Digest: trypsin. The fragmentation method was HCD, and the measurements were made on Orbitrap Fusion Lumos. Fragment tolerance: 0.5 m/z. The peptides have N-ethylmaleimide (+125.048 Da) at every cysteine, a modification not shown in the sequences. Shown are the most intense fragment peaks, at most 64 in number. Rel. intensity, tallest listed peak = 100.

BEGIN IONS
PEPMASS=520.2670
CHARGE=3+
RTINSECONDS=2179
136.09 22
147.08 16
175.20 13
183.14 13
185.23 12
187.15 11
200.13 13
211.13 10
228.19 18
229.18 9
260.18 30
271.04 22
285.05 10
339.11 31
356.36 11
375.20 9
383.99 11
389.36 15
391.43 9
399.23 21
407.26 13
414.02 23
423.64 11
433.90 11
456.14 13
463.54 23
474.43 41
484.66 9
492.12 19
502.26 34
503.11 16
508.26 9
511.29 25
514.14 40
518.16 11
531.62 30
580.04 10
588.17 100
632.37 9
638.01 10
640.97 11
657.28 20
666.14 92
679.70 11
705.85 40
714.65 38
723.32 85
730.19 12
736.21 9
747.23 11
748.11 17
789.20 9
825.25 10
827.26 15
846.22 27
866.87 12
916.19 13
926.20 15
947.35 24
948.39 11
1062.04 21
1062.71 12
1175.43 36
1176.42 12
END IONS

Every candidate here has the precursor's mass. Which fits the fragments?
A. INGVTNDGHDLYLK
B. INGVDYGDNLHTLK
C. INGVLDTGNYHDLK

C. In terms of matched b and y ions, the counts are 12 for A, 11 for B and 18 for C.

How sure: confident
Matched peaks: 588.17: y10²⁺ | 666.14: y12²⁺ | 723.32: y13²⁺ | 474.43: y8²⁺ | 514.14: precursor-H2O³⁺ | 1175.43: y10 | 260.18: y2 | 531.62: y9²⁺ | 846.22: y7 | 947.35: y8 | 136.09: Y immonium | 657.28: y5-H2O or y12-H2O²⁺ | 228.19: b2 | 147.08: y1 | 200.13: a2 | 1176.42: y10 isotope | 423.64: y7²⁺ | 383.99: b4 | 948.39: y8 isotope | 285.05: b3 | 638.01: y11²⁺ | 789.20: y6 | 375.20: y3